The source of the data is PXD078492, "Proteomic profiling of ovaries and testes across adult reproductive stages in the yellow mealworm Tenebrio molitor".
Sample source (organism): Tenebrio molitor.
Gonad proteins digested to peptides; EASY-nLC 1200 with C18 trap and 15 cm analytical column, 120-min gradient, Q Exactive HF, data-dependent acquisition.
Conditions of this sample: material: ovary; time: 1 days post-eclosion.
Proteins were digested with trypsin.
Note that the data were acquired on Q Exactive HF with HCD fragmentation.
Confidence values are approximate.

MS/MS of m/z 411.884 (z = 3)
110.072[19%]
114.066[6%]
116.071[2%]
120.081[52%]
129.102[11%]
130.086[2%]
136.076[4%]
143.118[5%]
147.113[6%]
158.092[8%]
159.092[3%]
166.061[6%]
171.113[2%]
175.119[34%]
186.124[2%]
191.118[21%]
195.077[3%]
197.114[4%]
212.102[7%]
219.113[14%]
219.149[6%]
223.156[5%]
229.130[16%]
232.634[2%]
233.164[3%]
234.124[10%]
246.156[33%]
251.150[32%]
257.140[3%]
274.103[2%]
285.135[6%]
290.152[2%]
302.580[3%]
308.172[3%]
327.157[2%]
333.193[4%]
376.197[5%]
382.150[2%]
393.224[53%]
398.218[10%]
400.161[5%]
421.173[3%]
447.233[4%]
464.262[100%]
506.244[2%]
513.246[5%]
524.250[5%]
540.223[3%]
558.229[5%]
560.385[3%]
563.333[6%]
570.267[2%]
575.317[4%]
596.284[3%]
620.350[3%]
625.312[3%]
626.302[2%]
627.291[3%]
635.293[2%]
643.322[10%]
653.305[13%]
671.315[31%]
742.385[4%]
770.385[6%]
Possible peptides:
  LHFDTGVAFAR (0.99)
Modified residues: none
Elemental formula: C57H84N16O15
Calculated mass: 1232.6302 Da
Matched intensity: 82%
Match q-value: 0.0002
Neutral mass: 1232.630 Da
Order taken from the database: L1-H2
Interpreted peaks:
464.262  y4
393.224  y3
120.081  imm. F
175.119  y1
246.156  y2
251.150  b2
671.315  b6
191.118  internal AF-CO
110.072  imm. H
229.130  y2-NH3
219.113  internal AF
653.305  b6-H2O
643.322  a6
398.218  b3
158.092  y1-NH3
285.135  internal HF
563.333  y5
770.385  b7
400.161  internal HFD
376.197  y3-NH3
513.246  b4
223.156  a2
143.118  internal VA-CO
197.114  y3²⁺
742.385  a7
447.233  y4-NH3
257.140  internal HF-CO
421.173  internal FDTG
620.350  y6
596.284  b5-H2O
290.152  internal AFA
171.113  internal VA
327.157  b6-H2O²⁺
274.103  internal DTG
232.634  y4²⁺